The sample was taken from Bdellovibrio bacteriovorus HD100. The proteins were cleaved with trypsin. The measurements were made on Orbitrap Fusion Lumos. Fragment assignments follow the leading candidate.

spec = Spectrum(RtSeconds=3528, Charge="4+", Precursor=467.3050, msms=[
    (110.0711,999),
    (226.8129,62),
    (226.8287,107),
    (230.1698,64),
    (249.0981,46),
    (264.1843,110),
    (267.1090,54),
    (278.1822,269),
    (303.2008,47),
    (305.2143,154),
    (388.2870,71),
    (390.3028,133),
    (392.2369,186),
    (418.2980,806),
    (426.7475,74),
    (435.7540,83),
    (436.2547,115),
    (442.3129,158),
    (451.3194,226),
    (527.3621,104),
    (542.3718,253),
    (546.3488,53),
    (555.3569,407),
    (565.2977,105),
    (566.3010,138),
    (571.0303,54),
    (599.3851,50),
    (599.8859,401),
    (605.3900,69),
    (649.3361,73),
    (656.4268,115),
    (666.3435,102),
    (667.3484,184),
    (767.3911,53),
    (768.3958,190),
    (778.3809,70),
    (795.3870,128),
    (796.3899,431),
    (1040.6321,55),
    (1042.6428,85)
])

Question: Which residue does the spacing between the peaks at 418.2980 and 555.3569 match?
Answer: Measured gap 137.0589 versus residue mass 137.0589: a match to histidine (H).

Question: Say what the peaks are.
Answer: 110.0711 -> Imm-H, 278.1822 -> b2++, 305.2143 -> cleaved tag, 390.3028 -> a1, 392.2369 -> b4++, 418.2980 -> b1, 426.7475 -> b5-H2O++, 435.7540 -> b5++, 442.3129 -> y2++, 451.3194 -> y1, 527.3621 -> a2, 542.3718 -> y4++, 555.3569 -> b2, 599.8859 -> y5++, 656.4268 -> y6++

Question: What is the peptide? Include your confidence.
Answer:
1. [+304.2071]-LHIDSLK[+304.2071]K[+304.2071], strong, 90%
2. [+304.2071]-LHVESLK[+304.2071]K[+304.2071], very weak, 5%
Another sequence also explains some of the peaks.

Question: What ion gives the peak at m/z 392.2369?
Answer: m/z: 392.2369 | Ion: b4++ | Description: the first 4 residues (LHID), charge 2+

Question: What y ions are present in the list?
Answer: y1, y2, y4, y5 and y6.